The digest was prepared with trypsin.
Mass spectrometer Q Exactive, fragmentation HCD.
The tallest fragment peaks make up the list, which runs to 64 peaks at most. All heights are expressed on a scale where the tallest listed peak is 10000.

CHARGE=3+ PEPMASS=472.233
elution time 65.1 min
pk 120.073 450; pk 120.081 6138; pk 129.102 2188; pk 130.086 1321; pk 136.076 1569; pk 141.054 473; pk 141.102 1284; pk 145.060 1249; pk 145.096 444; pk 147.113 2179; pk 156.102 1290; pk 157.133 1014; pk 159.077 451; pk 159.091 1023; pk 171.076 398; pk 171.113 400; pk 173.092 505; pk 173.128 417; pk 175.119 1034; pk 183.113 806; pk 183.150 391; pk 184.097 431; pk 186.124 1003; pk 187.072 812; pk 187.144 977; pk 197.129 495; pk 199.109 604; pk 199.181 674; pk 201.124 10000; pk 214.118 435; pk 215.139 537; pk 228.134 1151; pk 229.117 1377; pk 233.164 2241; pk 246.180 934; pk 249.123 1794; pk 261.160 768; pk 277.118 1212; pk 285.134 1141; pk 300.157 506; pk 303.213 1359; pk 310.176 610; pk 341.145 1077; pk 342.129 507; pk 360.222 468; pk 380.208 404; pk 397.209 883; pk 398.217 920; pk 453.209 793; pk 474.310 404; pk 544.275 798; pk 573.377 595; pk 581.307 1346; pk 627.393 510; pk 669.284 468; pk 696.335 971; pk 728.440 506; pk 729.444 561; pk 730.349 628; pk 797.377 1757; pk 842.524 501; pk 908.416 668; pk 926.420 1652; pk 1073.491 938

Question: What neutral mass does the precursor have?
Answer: 1413.677 Da = 3 × (m/z − 1.00728).

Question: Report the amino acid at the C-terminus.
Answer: Lysine (K)

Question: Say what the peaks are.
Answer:
| m/z | ion |
|---|---|
| 147.113 | y1 |
| 303.213 | y2 |
| 581.307 | y4 |
| 696.335 | y5 |
| 797.377 | y6 |
| 926.420 | y7 |
| 1073.491 | y8 |
| 229.117 | b2 |
| 129.102 | y1-18 |
| 130.086 | y1-17 |
| 908.416 | y7-18 |
| 201.124 | a2 |
| 233.164 | int. IF-28 |
| 249.123 | int. FE-28 |
| 261.160 | int. IF |
| 277.118 | int. FE |
| 120.081 | imm F |
| 136.076 | imm Y |

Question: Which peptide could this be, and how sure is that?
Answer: DIIFETDYDRK (prob. 99%)